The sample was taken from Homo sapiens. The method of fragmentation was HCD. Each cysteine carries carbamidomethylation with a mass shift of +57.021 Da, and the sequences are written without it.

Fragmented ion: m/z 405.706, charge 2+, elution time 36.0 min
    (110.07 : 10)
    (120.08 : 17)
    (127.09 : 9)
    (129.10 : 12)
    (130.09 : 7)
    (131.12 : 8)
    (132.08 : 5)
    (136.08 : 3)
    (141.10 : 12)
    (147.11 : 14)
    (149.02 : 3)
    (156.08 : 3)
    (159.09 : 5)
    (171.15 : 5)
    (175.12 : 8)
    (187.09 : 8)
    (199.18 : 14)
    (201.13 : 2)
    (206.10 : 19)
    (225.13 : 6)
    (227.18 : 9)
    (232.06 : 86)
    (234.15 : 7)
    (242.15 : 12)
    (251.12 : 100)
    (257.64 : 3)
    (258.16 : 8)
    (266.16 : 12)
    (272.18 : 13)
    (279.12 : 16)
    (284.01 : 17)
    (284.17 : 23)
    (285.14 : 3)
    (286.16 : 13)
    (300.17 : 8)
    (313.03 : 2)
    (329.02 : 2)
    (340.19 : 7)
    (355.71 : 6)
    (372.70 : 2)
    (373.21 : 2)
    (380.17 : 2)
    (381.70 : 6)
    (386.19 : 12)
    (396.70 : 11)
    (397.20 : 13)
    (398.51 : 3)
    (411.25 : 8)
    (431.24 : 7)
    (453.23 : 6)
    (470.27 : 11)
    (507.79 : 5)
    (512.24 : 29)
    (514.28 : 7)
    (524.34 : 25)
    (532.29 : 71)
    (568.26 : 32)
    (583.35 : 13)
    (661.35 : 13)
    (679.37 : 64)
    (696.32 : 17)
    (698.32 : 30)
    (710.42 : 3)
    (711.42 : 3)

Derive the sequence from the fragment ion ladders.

A precursor at m/z 405.706 with charge 2+ means a neutral mass of 809.397 Da.

y series, read from the C-terminus, beginning at water plus a proton (19.018):
y1 147.11: +128.09 = K
y2 284.17: +137.06 = H
y3 431.24: +147.07 = F
y4 532.29: +101.05 = T
y5 679.37: +147.08 = F
From the end of the y ladder to the whole peptide (MH+): 131.03 = M

b series, reading in from the N-terminus, initial value a proton (1.007):
b2 279.12: +278.11 = tentatively F + M, order unknown
b3 380.17: +101.05 = T
Gap between the last b ion and the whole peptide (MH+, less water): 412.22 = an unresolved gap

Matched peptide: MFTFHK. Calculated mass: 809.389 Da.

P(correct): 98%
Fragment ions: y1 +K at 147.11; y2 +H at 284.17; y3 +F at 431.24; y4 +T at 532.29; y5 +F at 679.37; y5++ at 340.19; b2 +MF at 279.12; b3 +T at 380.17; y1-H2O at 129.10; y1-NH3 at 130.09; y2-H2O at 266.16; y4-H2O at 514.28; y4-H2O++ at 257.64; y5-H2O at 661.35; a2 at 251.12; p-H2O++ at 396.70; internal-FH at 285.14; internal-TFH at 386.19; immonium H at 110.07; immonium F at 120.08